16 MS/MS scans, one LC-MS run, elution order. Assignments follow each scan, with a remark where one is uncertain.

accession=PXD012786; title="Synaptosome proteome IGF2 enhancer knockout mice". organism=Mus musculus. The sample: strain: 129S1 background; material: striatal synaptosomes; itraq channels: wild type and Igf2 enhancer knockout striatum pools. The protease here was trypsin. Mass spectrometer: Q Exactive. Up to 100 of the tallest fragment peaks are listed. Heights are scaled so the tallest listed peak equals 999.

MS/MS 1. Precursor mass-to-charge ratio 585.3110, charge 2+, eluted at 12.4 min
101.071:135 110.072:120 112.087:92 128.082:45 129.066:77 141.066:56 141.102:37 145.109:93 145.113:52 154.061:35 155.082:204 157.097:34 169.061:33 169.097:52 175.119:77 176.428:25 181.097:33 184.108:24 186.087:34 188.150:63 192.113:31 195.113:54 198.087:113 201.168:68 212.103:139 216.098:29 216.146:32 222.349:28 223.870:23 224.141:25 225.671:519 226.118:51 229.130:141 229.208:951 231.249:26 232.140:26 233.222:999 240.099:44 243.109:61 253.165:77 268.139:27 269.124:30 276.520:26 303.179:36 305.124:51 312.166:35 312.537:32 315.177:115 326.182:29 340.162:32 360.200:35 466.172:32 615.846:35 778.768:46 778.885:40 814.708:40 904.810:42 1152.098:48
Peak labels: 101.071 (Imm-Q) | 112.087 (Imm-R-NH3) | 145.109 (cleaved tag) | 175.119 (y1) | 188.150 (a1) | 216.146 (b1) | 303.179 (b2) | 360.200 (b3)
Likeliest peptide: [+144.1021]-ASGAPPGGQQR
Conf.: 0.90
Bonds covered: 4 of 10; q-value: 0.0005; Organism: Mus musculus

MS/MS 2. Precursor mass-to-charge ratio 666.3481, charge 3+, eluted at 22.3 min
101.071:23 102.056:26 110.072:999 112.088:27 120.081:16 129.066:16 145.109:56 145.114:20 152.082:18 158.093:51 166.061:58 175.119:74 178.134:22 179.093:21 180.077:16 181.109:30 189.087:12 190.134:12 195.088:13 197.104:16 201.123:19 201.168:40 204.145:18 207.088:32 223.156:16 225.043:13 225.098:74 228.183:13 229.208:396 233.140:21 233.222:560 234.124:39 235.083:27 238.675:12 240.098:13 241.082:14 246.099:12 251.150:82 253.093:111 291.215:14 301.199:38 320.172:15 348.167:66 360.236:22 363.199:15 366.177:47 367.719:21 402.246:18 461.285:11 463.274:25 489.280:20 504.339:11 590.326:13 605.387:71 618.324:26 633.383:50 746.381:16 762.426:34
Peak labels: 101.071 (Imm-Q) | 102.056 (Imm-E) | 110.072 (Imm-H) | 112.088 (Imm-R-NH3) | 145.109 (cleaved tag) | 158.093 (y1-NH3) | 175.119 (y1) | 204.145 (a1) | 363.199 (y3) | 366.177 (internal-LHD) | 504.339 (b2) | 605.387 (a3) | 633.383 (b3) | 762.426 (b4)
Likeliest peptide: [+144.1021]-SK[+144.1021]EEQELHDIHSTR
Conf.: 0.90
Bonds covered: 5 of 13; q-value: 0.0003; Organism: Mus musculus

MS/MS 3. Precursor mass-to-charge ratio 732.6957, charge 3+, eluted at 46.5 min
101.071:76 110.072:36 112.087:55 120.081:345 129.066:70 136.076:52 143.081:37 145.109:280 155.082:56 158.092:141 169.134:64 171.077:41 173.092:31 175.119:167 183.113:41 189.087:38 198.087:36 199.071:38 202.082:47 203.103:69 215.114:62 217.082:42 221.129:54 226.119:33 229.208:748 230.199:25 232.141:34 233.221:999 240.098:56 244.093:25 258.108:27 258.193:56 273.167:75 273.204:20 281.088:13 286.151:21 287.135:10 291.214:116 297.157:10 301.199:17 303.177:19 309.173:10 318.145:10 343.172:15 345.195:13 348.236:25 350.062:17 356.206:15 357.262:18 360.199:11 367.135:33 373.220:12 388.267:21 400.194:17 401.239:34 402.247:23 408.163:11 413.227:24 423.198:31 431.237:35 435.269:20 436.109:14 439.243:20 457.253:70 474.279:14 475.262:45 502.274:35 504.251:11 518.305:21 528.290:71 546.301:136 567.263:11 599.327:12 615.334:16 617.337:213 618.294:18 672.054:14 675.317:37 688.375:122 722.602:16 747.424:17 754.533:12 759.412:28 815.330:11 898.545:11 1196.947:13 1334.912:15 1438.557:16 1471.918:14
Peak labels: 101.071 (Imm-Q) | 112.087 (Imm-R-NH3) | 120.081 (Imm-F) | 145.109 (cleaved tag) | 158.092 (y1-NH3) | 175.119 (y1) | 202.082 (internal-GGS) | 215.114 (y2-NH3) | 232.141 (y2) | 273.167 (b1) | 286.151 (y3-NH3) | 303.177 (y3) | 343.172 (y4-NH3) | 356.206 (b2-H2O) | 360.199 (y4) | 400.194 (y5-NH3) | 457.253 (b3-H2O) | 475.262 (b3) | 504.251 (y6) | 518.305 (a4) | 528.290 (b4-H2O) | 546.301 (b4) | 599.327 (b5-H2O) | 617.337 (b5) | 618.294 (y8) | 675.317 (y9) | 688.375 (b6) | 759.412 (b7)
Likeliest peptide: [+144.1021]-QTTAAAAATFSEQVGGGSGGAGR
Conf.: 0.99
Bonds covered: 13 of 22; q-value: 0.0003; Organism: Mus musculus

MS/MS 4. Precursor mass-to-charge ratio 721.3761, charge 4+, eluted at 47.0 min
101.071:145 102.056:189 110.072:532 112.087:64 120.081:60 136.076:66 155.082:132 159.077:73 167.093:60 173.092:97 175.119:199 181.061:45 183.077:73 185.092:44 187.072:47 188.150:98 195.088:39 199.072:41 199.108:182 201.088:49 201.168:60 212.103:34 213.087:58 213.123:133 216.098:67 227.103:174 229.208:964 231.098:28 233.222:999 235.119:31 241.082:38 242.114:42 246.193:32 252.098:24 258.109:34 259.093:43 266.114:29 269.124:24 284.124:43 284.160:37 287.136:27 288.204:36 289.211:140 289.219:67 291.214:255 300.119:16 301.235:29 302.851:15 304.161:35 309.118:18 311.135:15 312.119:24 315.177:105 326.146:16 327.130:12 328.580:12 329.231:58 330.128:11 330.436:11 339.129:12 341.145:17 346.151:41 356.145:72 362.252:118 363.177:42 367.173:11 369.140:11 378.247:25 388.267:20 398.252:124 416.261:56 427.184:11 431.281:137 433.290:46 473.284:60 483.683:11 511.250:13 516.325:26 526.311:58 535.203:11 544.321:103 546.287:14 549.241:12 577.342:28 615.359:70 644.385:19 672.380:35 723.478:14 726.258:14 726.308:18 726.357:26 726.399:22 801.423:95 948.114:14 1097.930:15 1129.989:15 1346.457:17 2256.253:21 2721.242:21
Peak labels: 101.071 (Imm-Q) | 102.056 (Imm-E) | 110.072 (Imm-H) | 188.150 (a1) | 258.109 (internal-AGE) | 269.124 (internal-SQA-H2O) | 287.136 (internal-SQA) | 291.214 (y1) | 301.235 (a2) | 312.119 (internal-EEA-H2O) | 329.231 (b2) | 330.128 (internal-EEA) | 356.145 (internal-PEE) | 362.252 (y2) | 363.177 (internal-AGHP) | 367.173 (internal-TAGH) | 388.267 (a3) | 398.252 (b3-H2O) | 416.261 (b3) | 427.184 (internal-PEEA) | 473.284 (y3-NH3) | 516.325 (a4) | 526.311 (b4-H2O) | 544.321 (b4) | 577.342 (y4) | 615.359 (b5) | 644.385 (a6) | 672.380 (b6) | 801.423 (b7)
Likeliest peptide: [+144.1021]-ALSQAGEATAGHPEEATVIQAESQAK[+144.1021]
Conf.: 0.90
Bonds covered: 9 of 25; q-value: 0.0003; Organism: Mus musculus

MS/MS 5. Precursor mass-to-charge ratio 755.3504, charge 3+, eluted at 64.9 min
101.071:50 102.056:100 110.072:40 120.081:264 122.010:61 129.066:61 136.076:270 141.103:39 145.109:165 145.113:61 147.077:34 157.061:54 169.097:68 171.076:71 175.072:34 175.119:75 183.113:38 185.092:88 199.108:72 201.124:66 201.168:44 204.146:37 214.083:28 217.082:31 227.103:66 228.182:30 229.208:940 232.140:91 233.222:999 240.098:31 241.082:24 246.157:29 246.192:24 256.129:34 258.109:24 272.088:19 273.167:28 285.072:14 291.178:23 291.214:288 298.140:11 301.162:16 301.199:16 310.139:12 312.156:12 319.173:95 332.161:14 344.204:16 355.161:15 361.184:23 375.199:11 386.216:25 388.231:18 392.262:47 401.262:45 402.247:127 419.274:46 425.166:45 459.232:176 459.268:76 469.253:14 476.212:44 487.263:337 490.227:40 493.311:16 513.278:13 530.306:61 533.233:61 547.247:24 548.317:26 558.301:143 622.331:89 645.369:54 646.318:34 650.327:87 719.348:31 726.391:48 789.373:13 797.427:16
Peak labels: 101.071 (Imm-Q) | 102.056 (Imm-E) | 136.076 (Imm-Y) | 145.109 (cleaved tag) | 204.146 (a1) | 232.140 (b1) | 256.129 (internal-SPA) | 291.178 (a2) | 291.214 (y1) | 301.162 (b2-H2O) | 319.173 (b2) | 332.161 (internal-PAY) | 355.161 (internal-PEQ) | 388.231 (a3) | 401.262 (y2-H2O) | 402.247 (y2-NH3) | 419.274 (y2) | 459.268 (a4) | 469.253 (b4-H2O) | 487.263 (b4) | 530.306 (y3-H2O) | 548.317 (y3) | 622.331 (a5) | 645.369 (y4) | 650.327 (b5)
Likeliest peptide: [+144.1021]-SSPAYC[+45.9877]TSSSDITEPEQK[+144.1021]
Conf.: 0.90
Bonds covered: 8 of 17; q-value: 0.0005; Organism: Mus musculus

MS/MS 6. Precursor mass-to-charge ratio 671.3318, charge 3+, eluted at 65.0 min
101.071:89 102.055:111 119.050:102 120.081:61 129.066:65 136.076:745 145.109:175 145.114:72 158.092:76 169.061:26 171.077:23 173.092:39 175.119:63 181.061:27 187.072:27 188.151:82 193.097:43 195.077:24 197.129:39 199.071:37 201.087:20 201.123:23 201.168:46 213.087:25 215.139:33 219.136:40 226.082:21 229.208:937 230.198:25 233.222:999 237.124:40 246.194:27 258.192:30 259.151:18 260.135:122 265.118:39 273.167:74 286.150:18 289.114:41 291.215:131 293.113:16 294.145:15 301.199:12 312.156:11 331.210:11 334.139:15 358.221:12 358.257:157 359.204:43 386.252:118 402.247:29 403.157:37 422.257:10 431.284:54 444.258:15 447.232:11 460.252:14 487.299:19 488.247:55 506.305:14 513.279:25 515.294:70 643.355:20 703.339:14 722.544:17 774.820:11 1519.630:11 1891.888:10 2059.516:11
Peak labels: 101.071 (Imm-Q) | 102.055 (Imm-E) | 136.076 (Imm-Y) | 145.109 (cleaved tag) | 158.092 (y1-NH3) | 175.119 (y1) | 230.198 (a1) | 258.192 (b1) | 286.150 (y3-NH3) | 444.258 (b3) | 447.232 (y5) | 513.279 (b4-H2O) | 703.339 (b6)
Likeliest peptide: [+144.1021]-IEGSGDQIDTYELSGGAR
Conf.: 0.90
Bonds covered: 5 of 17; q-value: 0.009; Organism: Mus musculus

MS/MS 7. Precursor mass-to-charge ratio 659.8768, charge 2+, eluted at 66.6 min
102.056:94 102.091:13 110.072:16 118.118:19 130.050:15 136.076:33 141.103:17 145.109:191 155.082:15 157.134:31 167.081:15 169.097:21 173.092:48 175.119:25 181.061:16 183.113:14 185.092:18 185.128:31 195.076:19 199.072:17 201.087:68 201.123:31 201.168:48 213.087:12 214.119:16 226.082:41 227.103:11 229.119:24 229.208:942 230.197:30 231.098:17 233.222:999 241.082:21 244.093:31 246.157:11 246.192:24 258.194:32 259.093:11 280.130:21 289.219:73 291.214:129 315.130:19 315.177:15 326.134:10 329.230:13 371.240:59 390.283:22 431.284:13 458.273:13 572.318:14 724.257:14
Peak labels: 102.056 (Imm-E) | 145.109 (cleaved tag) | 230.197 (a1) | 258.194 (b1) | 291.214 (y1) | 329.230 (b2) | 390.283 (y2) | 458.273 (b3) | 572.318 (b4)
Likeliest peptide: [+144.1021]-IAENVEEVK[+144.1021]
Conf.: 0.90
Bonds covered: 6 of 8; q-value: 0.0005; Organism: Mus musculus

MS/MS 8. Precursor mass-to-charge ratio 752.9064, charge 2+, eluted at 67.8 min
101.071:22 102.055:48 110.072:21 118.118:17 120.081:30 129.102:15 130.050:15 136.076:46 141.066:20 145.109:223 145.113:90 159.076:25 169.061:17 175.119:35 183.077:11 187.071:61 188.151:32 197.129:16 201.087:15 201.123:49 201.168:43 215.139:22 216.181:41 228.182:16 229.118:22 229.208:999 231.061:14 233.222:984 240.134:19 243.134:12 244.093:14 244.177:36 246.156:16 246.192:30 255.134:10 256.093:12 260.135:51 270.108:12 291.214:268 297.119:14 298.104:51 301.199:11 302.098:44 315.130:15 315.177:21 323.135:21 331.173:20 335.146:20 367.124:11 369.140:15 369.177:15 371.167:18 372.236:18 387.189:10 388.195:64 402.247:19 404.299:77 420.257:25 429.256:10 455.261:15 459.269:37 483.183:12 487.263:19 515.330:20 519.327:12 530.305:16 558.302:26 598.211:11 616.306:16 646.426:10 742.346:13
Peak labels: 101.071 (Imm-Q) | 102.055 (Imm-E) | 145.109 (cleaved tag) | 216.181 (a1) | 244.177 (b1) | 291.214 (y1) | 372.236 (b2) | 404.299 (y2) | 429.256 (b3) | 515.330 (y3-H2O) | 530.305 (a4) | 558.302 (b4) | 646.426 (y4)
Likeliest peptide: [+144.1021]-VQGEADDLEIK[+144.1021]
Conf.: 0.90
Bonds covered: 7 of 10; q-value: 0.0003; Organism: Mus musculus

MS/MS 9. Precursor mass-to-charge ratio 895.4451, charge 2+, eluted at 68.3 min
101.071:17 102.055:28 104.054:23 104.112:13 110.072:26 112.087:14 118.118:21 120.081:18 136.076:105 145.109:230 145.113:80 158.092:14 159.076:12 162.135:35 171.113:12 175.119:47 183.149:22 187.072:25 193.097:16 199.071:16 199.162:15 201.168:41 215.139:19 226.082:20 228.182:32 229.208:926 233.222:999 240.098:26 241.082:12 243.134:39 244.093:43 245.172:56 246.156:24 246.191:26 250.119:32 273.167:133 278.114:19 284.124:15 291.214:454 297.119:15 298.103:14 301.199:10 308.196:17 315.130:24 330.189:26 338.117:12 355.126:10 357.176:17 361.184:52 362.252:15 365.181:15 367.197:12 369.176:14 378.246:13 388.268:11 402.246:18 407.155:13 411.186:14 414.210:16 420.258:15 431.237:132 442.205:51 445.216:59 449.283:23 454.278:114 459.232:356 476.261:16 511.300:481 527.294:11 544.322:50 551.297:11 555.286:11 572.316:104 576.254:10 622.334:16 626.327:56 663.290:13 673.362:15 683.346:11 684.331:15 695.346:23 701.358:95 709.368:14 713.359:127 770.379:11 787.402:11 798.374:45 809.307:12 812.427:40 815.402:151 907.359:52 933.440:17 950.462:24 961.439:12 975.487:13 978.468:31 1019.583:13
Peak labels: 101.071 (Imm-Q) | 102.055 (Imm-E) | 136.076 (Imm-Y) | 145.109 (cleaved tag) | 159.076 (internal-GE-CO) | 187.072 (internal-GE) | 215.139 (internal-EL-CO) | 226.082 (internal-EN-H2O) | 243.134 (internal-EL) | 244.093 (internal-EN) | 245.172 (a1) | 250.119 (internal-NY-CO) | 273.167 (b1) | 278.114 (internal-NY) | 291.214 (y1) | 330.189 (b2) | 357.176 (internal-LEN) | 407.155 (internal-ENY) | 431.237 (a3) | 442.205 (b3-NH3) | 454.278 (y2) | 459.232 (b3) | 511.300 (y3) | 544.322 (a4) | 555.286 (b4-NH3) | 572.316 (b4) | 626.327 (y4) | 673.362 (a5) | 683.346 (b5-H2O) | 684.331 (b5-NH3) | 695.346 (y5-H2O) | 701.358 (b5) | 713.359 (y5) | 787.402 (a6) | 798.374 (b6-NH3) | 812.427 (y6) | 815.402 (b6) | 961.439 (b7-NH3) | 975.487 (y7) | 978.468 (b7)
Likeliest peptide: [+144.1021]-QGELENYVSDGYK[+144.1021]
Conf.: 0.99
Bonds covered: 12 of 12; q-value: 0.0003; Organism: Mus musculus

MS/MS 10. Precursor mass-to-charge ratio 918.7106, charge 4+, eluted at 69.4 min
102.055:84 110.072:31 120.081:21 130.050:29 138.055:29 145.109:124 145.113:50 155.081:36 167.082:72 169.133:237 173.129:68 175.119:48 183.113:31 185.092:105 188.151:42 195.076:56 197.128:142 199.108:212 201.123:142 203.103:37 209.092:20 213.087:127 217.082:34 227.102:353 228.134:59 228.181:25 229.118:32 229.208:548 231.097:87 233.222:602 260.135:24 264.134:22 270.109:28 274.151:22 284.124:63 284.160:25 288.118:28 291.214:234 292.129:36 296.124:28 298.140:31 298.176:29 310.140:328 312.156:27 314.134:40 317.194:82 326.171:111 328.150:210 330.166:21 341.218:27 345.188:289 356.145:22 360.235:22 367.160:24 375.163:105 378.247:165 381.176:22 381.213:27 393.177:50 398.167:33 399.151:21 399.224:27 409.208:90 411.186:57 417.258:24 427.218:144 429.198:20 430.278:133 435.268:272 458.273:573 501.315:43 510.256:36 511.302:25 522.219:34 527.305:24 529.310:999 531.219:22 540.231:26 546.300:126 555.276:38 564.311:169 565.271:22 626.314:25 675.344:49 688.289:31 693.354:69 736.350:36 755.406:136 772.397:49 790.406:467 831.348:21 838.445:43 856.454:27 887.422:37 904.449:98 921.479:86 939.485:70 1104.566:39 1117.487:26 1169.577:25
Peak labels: 102.055 (Imm-E) | 145.109 (cleaved tag) | 169.133 (internal-PV-CO) | 173.129 (internal-TV-CO) | 183.113 (internal-TV-H2O) | 185.092 (internal-TT-H2O) | 188.151 (a1) | 197.128 (internal-PV) | 199.108 (internal-TP) | 201.123 (internal-TV) | 203.103 (internal-TT) | 209.092 (internal-PE-H2O) | 213.087 (internal-ET-H2O) | 217.082 (internal-TD) | 227.102 (internal-PE) | 228.134 (internal-VQ) | 229.118 (internal-VE) | 231.097 (internal-ET) | 270.109 (internal-ATD-H2O) | 288.118 (internal-ATD) | 291.214 (y1) | 298.140 (internal-APE) | 298.176 (internal-TPV) | 310.140 (internal-PET-H2O) | 312.156 (internal-VET-H2O) | 317.194 (a2) | 326.171 (internal-PVE) | 328.150 (internal-PET) | 330.166 (internal-VET) | 345.188 (b2) | 356.145 (internal-PEE) | 360.235 (y2-H2O) | 378.247 (y2) | 417.258 (y3-H2O) | 427.218 (internal-ETPV) | 429.198 (internal-PETT) | 430.278 (a3) | 435.268 (y3) | 458.273 (b3) | 501.315 (a4) | 511.302 (b4-H2O) | 529.310 (b4) | 546.300 (y4-H2O) | 555.276 (internal-PETVQ) | 564.311 (y4) | 626.314 (internal-PETVQA) | 675.344 (y5-H2O) | 693.354 (y5) | 755.406 (b6) | 772.397 (y6-H2O) | 790.406 (y6) | 838.445 (b7-H2O) | 856.454 (b7) | 887.422 (y7-NH3) | 904.449 (y7) | 939.485 (b8-H2O) | 1104.566 (y9) | 1169.577 (b10-H2O)
Likeliest peptide: [+144.1021]-AELAPETTETPVETPETVQATDLSLNPEEGSK[+144.1021]
Conf.: 0.90
Bonds covered: 13 of 31; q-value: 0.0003; Organism: Mus musculus

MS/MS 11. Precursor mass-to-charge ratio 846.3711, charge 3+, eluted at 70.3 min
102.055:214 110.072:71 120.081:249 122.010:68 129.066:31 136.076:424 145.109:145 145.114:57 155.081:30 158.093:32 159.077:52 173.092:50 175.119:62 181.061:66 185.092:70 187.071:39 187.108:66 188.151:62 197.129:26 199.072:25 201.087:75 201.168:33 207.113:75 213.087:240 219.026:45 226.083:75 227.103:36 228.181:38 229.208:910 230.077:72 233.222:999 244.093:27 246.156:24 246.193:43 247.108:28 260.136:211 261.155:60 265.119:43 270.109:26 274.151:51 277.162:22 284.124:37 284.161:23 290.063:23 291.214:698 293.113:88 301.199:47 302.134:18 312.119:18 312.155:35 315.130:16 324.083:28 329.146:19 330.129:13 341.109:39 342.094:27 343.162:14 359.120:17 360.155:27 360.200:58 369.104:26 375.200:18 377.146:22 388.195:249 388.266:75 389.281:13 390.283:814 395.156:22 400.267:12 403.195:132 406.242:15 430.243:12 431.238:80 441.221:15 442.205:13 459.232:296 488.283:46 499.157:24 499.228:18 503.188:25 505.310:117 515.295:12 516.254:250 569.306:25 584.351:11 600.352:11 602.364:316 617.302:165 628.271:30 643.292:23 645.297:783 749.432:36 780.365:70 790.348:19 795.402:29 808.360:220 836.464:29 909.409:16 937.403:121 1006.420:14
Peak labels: 102.055 (Imm-E) | 120.081 (Imm-F) | 129.066 (internal-AG) | 136.076 (Imm-Y) | 145.109 (cleaved tag) | 159.077 (internal-SA) | 173.092 (internal-AE-CO) | 185.092 (internal-PD-CO) | 187.071 (internal-GE) | 187.108 (internal-VS) | 201.087 (internal-AE) | 213.087 (internal-PD) | 226.083 (internal-EN-H2O) | 230.077 (internal-ND) | 244.093 (internal-EN) | 260.136 (b1) | 265.119 (internal-EY-CO) | 284.124 (internal-DVS-H2O) | 291.214 (y1) | 293.113 (internal-EY) | 302.134 (internal-DVS) | 312.155 (internal-PDV) | 315.130 (internal-AEN) | 329.146 (internal-NDV) | 341.109 (internal-END-H2O) | 359.120 (internal-END) | 360.155 (internal-FPD) | 360.200 (a2) | 388.195 (b2) | 390.283 (y2) | 431.238 (a3) | 441.221 (b3-H2O) | 442.205 (b3-NH3) | 459.232 (b3) | 488.283 (y3-NH3) | 499.228 (b4-NH3) | 505.310 (y3) | 516.254 (b4) | 584.351 (y4-H2O) | 602.364 (y4) | 617.302 (a5) | 628.271 (b5-NH3) | 645.297 (b5) | 749.432 (y5) | 780.365 (a6) | 790.348 (b6-H2O) | 808.360 (b6) | 836.464 (y6) | 909.409 (a7) | 937.403 (b7)
Likeliest peptide: [+144.1021]-DQAGEYEC[+45.9877]SAENDVSFPDVK[+144.1021]
Conf.: 0.99
Bonds covered: 13 of 19; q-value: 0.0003; Organism: Mus musculus

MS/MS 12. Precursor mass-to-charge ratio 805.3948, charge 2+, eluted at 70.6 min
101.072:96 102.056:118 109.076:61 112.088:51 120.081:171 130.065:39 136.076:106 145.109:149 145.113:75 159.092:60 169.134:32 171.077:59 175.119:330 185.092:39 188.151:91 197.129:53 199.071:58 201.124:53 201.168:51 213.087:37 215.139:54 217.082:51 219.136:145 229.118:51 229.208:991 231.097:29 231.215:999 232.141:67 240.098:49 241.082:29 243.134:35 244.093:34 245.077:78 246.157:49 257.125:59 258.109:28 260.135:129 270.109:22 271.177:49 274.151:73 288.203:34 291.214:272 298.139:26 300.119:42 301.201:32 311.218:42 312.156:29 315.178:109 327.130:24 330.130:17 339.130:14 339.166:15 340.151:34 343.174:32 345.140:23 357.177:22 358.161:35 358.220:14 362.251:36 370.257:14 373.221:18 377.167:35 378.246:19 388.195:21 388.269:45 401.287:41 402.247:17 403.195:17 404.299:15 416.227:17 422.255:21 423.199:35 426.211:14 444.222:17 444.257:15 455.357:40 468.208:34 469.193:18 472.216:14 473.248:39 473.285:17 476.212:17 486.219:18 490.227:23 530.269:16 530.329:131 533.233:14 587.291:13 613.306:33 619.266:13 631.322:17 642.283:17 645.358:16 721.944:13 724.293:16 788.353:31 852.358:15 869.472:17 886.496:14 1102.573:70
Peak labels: 101.072 (Imm-Q) | 102.056 (Imm-E) | 112.088 (Imm-R-NH3) | 145.109 (cleaved tag) | 175.119 (y1) | 232.141 (a1) | 260.135 (b1) | 271.177 (y2-NH3) | 288.203 (y2) | 343.174 (b2-CH4SO) | 401.287 (y3) | 444.222 (b3-CH4SO) | 530.329 (y4) | 645.358 (y5) | 724.293 (b5) | 788.353 (b6-CH4SO) | 852.358 (b6) | 869.472 (y7-NH3) | 886.496 (y7) | 1102.573 (y9)
Likeliest peptide: [+144.1021]-DM[+15.9949]TSEQLDEILR
Conf.: 0.90
Bonds covered: 9 of 11; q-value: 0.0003; Organism: Mus musculus

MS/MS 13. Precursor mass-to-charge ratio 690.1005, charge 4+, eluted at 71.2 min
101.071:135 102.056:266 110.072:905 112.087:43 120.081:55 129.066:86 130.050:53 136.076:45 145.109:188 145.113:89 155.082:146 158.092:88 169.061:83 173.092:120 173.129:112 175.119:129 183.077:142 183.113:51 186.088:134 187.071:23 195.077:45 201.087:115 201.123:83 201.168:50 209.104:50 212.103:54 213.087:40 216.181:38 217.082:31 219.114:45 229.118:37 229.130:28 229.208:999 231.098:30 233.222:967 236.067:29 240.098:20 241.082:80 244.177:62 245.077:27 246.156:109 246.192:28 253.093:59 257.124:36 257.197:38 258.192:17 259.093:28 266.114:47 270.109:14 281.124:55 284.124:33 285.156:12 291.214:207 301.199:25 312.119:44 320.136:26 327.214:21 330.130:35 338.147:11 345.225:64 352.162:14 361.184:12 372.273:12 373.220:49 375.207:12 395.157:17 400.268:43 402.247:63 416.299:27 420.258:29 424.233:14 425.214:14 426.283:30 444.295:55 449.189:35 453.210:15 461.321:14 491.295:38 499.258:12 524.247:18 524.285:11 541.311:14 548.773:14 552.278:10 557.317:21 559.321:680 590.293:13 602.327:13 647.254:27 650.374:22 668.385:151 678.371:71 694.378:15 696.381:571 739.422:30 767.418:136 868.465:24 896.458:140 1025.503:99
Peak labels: 101.071 (Imm-Q) | 102.056 (Imm-E) | 110.072 (Imm-H) | 145.109 (cleaved tag) | 216.181 (a1) | 244.177 (b1) | 257.124 (internal-GQA) | 285.156 (internal-VGQ) | 291.214 (y1) | 312.119 (internal-AEE-H2O) | 320.136 (internal-HAE-H2O) | 327.214 (b2-H2O) | 330.130 (internal-AEE) | 338.147 (internal-HAE) | 345.225 (b2) | 352.162 (internal-VDH) | 375.207 (b6-H2O^2+) | 402.247 (y2-H2O) | 416.299 (a3) | 420.258 (y2) | 426.283 (b3-H2O) | 444.295 (b3) | 453.210 (internal-TVDH) | 491.295 (y3) | 541.311 (b4-H2O) | 548.773 (b9^2+) | 559.321 (b4) | 590.293 (b10-H2O^2+) | 602.327 (y4-NH3) | 668.385 (a5) | 678.371 (b5-H2O) | 696.381 (b5) | 739.422 (a6) | 767.418 (b6) | 868.465 (a7) | 896.458 (b7) | 1025.503 (b8)
Likeliest peptide: [+144.1021]-VTVDHAEEATVGQAEEATVGQAEK[+144.1021]
Conf.: 0.99
Bonds covered: 12 of 23; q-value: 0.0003; Organism: Mus musculus

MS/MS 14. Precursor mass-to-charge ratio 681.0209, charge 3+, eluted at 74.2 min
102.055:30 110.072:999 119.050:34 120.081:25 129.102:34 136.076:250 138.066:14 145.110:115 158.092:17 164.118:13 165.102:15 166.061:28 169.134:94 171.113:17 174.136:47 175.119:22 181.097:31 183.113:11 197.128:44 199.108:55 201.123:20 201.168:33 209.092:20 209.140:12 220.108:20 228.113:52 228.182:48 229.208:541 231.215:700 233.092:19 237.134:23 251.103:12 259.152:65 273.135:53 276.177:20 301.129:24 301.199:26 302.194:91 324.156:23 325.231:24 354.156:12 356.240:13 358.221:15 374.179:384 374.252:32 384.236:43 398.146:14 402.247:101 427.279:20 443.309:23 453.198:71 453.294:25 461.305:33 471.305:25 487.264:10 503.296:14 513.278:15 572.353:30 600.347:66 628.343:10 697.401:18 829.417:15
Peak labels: 102.055 (Imm-E) | 110.072 (Imm-H) | 136.076 (Imm-Y) | 145.110 (cleaved tag) | 174.136 (a1) | 259.152 (b2) | 324.156 (internal-PEP) | 374.179 (b3) | 453.198 (internal-EPEP) | 453.294 (internal-PTK[+144.1021]-H2O) | 471.305 (internal-PTK[+144.1021]) | 487.264 (b7^2+) | 503.296 (internal-TK[+144.1021]E) | 600.347 (internal-PTK[+144.1021]E) | 628.343 (internal-K[+144.1021]EPE) | 697.401 (internal-PTK[+144.1021]EP)
Likeliest peptide: [+144.1021]-GGDPTK[+144.1021]EPEPVVHYDI
Conf.: 0.60

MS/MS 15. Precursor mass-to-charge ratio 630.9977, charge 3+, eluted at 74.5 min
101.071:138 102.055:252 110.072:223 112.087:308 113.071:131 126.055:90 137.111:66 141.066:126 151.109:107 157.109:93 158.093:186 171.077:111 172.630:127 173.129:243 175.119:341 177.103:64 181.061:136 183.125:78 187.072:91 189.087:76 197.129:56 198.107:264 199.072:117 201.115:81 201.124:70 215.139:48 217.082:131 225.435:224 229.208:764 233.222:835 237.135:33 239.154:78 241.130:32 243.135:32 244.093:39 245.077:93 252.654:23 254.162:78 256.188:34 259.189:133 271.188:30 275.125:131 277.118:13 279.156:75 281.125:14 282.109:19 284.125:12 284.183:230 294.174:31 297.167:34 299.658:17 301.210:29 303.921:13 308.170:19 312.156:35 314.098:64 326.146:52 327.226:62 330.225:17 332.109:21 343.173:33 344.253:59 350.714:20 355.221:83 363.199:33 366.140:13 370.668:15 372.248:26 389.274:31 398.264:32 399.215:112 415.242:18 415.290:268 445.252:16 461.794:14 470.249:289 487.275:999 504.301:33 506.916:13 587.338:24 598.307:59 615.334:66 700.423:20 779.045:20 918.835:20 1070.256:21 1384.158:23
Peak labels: 101.071 (Imm-Q) | 102.055 (Imm-E) | 112.087 (Imm-R-NH3) | 151.109 (b1^2+) | 157.109 (y1-H2O) | 158.093 (y1-NH3) | 175.119 (y1) | 299.658 (b4-NH3^2+) | 301.210 (b1) | 308.170 (b4^2+) | 314.098 (internal-DES-H2O) | 332.109 (internal-DES) | 344.253 (a2) | 355.221 (b2-NH3) | 372.248 (b2) | 415.242 (y3-NH3) | 470.249 (b3-NH3) | 487.275 (b3) | 587.338 (a4) | 598.307 (b4-NH3) | 615.334 (b4)
Likeliest peptide: [+144.1021]-RADQLADESLESTRR
Conf.: 0.90
Bonds covered: 5 of 14; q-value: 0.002; Organism: Mus musculus

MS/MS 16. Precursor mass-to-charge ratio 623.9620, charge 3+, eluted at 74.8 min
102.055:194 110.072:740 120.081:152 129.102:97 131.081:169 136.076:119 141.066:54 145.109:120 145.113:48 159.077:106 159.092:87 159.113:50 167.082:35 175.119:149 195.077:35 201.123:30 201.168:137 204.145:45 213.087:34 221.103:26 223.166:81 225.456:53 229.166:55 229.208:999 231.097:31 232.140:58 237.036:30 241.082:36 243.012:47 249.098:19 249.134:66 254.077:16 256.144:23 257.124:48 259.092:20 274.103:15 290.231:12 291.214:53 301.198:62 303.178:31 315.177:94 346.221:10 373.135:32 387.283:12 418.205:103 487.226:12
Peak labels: 102.055 (Imm-E) | 145.109 (cleaved tag) | 159.092 (Imm-W) | 175.119 (y1) | 204.145 (a1) | 232.140 (b1) | 303.178 (b2) | 418.205 (b3)
Likeliest peptide: [+144.1021]-SADC[+45.9877]SVEEEPWK[+144.1021]R
Conf.: 0.90
Bonds covered: 4 of 12; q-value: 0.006; Organism: Mus musculus